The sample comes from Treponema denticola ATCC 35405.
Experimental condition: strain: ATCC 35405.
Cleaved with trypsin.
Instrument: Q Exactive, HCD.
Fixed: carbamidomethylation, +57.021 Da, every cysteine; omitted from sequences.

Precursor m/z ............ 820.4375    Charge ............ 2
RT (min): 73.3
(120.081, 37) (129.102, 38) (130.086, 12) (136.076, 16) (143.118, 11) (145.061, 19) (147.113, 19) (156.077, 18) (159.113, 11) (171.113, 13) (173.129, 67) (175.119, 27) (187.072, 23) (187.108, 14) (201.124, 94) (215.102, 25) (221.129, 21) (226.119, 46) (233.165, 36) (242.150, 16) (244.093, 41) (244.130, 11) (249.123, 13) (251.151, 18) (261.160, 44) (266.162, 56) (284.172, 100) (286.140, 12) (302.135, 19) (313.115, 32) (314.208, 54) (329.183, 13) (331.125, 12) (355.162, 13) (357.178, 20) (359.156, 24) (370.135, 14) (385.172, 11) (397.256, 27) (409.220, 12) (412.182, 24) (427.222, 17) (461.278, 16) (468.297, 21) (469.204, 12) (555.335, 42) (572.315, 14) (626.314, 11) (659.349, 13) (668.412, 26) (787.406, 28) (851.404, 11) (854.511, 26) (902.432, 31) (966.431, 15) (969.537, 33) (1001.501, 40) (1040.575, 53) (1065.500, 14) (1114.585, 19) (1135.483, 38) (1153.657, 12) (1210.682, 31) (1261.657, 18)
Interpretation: GSVDAGLADSVISAIHK - almost certain, 99%
Modified residues: none
Monoisotopic mass: 1638.8577 Da
Error: +1.7 ppm
Explained intensity: 42%
Bond coverage: 13 of 16
From protein: Uncharacterized protein (TDE_0843, Q73PF6)
Position in protein: 145-161
Protein's organism: Treponema denticola
Residues whose order the peaks leave open: G1-S2, S10-V11, I12-S13
Assignments:
129.102 y1-H2O
130.086 y1-NH3
145.061 b2
147.113 y1
226.119 b3-H2O
242.150 internal-AGL
244.093 internal-DAG
244.130 b3
266.162 y2-H2O
284.172 y2
286.140 internal-VDA
302.135 internal-SVD
357.178 internal-DAGL
359.156 b4
397.256 y3
409.220 internal-SAIH
412.182 b5-H2O
468.297 y4
469.204 b6-H2O
668.412 y6
854.511 y8
969.537 y9
1040.575 y10
1153.657 y11
1210.682 y12